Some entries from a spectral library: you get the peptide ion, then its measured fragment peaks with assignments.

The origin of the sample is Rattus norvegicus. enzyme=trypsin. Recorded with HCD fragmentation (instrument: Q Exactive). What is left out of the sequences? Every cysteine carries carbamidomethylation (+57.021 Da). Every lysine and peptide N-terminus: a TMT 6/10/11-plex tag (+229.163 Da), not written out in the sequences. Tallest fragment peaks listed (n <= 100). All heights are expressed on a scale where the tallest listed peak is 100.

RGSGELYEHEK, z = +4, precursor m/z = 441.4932
102.055 16 imm(E)
110.072 100 imm(H)
136.076 54 imm(Y)
167.093 2
173.150 2
175.119 3
186.153 1
208.152 2
221.103 4
222.144 3
230.170 23 whole tag
239.114 2 internal-EH-CO
244.157 2 y2-H2O 2+
249.098 4 internal-EH-H2O
249.160 1
251.668 1
267.108 5 internal-EH
293.113 2 internal-YE
294.177 2 b4 2+
303.682 5
321.692 19 y3 2+
333.189 2
344.701 12
358.698 54 b5 2+
376.275 35 y1
377.208 4 y4-H2O 2+
401.158 2
401.185 1
401.243 16
404.882 4
409.760 7
410.885 2
414.215 2
414.742 2
415.240 34 b6 2+
420.217 8 b9 3+
426.266 1 b2-NH3
436.990 4 p-H2O 4+
437.241 2 p-H2O 4+ isotope
463.231 3 b10 3+
467.745 2 y5 2+
469.235 2
482.774 13
487.308 7 y2-H2O
496.281 2
496.772 31 b7 2+
505.318 49 y2
513.298 3 b3-NH3
524.287 2 y6 2+
530.942 1
536.616 2
536.948 2
547.296 18
552.289 2 b8-H2O 2+
561.293 44 b8 2+
570.323 3 b4-NH3
591.296 2
629.822 2 b9 2+
642.377 10 y3
688.393 2 a5
699.361 6 b5-NH3
716.388 15 b5
771.418 2 y4
801.479 3 a6
812.442 3 b6-NH3
829.473 13 b6
964.543 3 a7
967.454 2
992.531 4 b7
1121.571 2 b8
Estimated confidence: almost certain

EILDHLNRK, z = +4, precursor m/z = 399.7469
100.876 2
102.055 3 imm(E)
110.072 85 imm(H)
120.081 4
175.119 6
218.055 3
218.647 4
223.156 9 internal-HL-CO
225.098 3 internal-DH-CO
230.170 100 whole tag
232.643 2
233.653 3
235.082 3
236.067 3
240.525 2
245.181 21
248.181 14
251.150 5 internal-HL
253.093 11 internal-DH
263.192 18
270.156 11
270.314 3
289.162 5
298.174 3
299.227 2
299.525 14 y5 3+
320.169 2
321.913 22
323.713 6 y3 2+
327.223 3
329.239 3
331.219 21 a1
335.657 2
341.541 2
341.871 2
358.228 3
359.212 96 b1
366.177 3 internal-LDH
376.238 3
376.274 18 y1
380.255 27 y4 2+
380.757 31
391.242 3
392.568 3
395.745 4
402.245 5
407.902 2
408.239 4
413.572 3
413.907 14
419.236 3 b5 2+
419.738 4
440.271 5 y5-NH3 2+
444.303 21 a2
448.785 39 y5 2+
449.286 54
472.296 48 b2
481.620 4
497.791 4
498.285 2
505.323 2
505.364 2
506.300 18 y6 2+
506.801 28
511.300 5
512.332 3
515.348 3 y2-NH3
539.305 6
563.339 10
585.379 4 b3
586.383 9
629.392 5 y3-NH3
655.333 3
700.408 18 b4
738.430 3
739.436 5
742.443 3
844.527 2
854.463 2
857.469 3
863.467 2
935.549 3
1152.786 3
1628.809 3
Estimated confidence: almost certain